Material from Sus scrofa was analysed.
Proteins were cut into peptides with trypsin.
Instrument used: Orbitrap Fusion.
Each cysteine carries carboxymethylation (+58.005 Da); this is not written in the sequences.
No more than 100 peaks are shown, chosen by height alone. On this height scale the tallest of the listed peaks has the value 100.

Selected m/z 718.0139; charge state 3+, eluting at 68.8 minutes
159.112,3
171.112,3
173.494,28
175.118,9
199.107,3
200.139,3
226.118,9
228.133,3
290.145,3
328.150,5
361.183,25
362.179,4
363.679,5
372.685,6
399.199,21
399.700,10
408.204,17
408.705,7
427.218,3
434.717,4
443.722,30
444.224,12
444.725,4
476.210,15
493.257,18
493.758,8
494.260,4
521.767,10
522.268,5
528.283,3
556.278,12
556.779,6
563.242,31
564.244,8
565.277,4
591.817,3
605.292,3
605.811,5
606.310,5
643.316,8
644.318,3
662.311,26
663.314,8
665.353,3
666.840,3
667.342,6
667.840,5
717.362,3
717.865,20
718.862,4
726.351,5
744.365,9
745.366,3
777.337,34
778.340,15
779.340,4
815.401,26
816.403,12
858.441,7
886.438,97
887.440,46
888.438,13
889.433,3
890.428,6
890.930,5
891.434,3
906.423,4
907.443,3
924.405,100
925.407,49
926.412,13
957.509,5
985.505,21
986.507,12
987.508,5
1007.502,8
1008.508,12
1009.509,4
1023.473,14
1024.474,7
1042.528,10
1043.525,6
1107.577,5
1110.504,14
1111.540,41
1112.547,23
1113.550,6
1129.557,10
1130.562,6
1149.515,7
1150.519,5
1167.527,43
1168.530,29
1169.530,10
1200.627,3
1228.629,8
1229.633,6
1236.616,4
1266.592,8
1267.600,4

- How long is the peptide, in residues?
  22 residues long.

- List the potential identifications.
  RGTGGVDTAAVGSVFDVSN[Deamidated]ADR (0.99)

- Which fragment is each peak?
  171.112 (AV internal) | 175.118 (y(1)) | 228.133 (AVG internal) | 290.145 (y(2)) | 361.183 (y(3)) | 363.679 (b(8)-H2O²⁺) | 372.685 (b(8)²⁺) | 399.199 (b(9)-H2O²⁺) | 399.700 (b(9)-H2O²⁺ 13C) | 408.204 (b(9)²⁺) | 408.705 (b(9)²⁺ 13C) | 434.717 (b(10)-H2O²⁺) | 443.722 (b(10)²⁺) | 444.224 (b(10)²⁺ 13C) | 444.725 (b(10)²⁺ 13C2) | 476.210 (y(4)) | 493.257 (b(11)²⁺) | 493.758 (b(11)²⁺ 13C) | 494.260 (b(11)²⁺ 13C2) | 521.767 (b(12)²⁺) | 522.268 (b(12)²⁺ 13C) | 556.278 (b(13)-H2O²⁺) | 556.779 (b(13)-H2O²⁺ 13C) | 563.242 (y(5)) | 564.244 (y(5) 13C) | 565.277 (b(13)²⁺) | 605.811 (b(14)-H2O²⁺) | 606.310 (b(14)-H2O²⁺ 13C) | 643.316 (b(7)) | 644.318 (b(7) 13C) | 662.311 (y(6)) | 663.314 (y(6) 13C) | 726.351 (b(8)-H2O) | 744.365 (b(8)) | 745.366 (b(8) 13C) | 777.337 (y(7)) | 778.340 (y(7) 13C) | 779.340 (y(7) 13C2) | 815.401 (b(9)) | 816.403 (b(9) 13C) | 858.441 (a(10)) | 886.438 (b(10)) | 887.440 (b(10) 13C) | 888.438 (b(10) 13C2) | 924.405 (y(8)) | 925.407 (y(8) 13C) | 926.412 (y(8) 13C2) | 957.509 (a(11)) | 985.505 (b(11)) | 986.507 (b(11) 13C) | 987.508 (b(11) 13C2) | 1023.473 (y(9)) | 1024.474 (y(9) 13C) | 1042.528 (b(12)) | 1043.525 (b(12) 13C) | 1110.504 (y(10)) | 1111.540 (b(13)-H2O) | 1112.547 (b(13)-H2O 13C) | 1113.550 (b(13)-H2O 13C2) | 1129.557 (b(13)) | 1130.562 (b(13) 13C) | 1149.515 (y(11)-H2O) | 1150.519 (y(11)-H2O 13C) | 1167.527 (y(11)) | 1168.530 (y(11) 13C) | 1169.530 (y(11) 13C2) | 1200.627 (a(14)) | 1228.629 (b(14)) | 1229.633 (b(14) 13C) | 1266.592 (y(12)) | 1267.600 (y(12) 13C)

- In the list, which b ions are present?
  b7, b8, b9, b10, b11, b12, b13 and b14.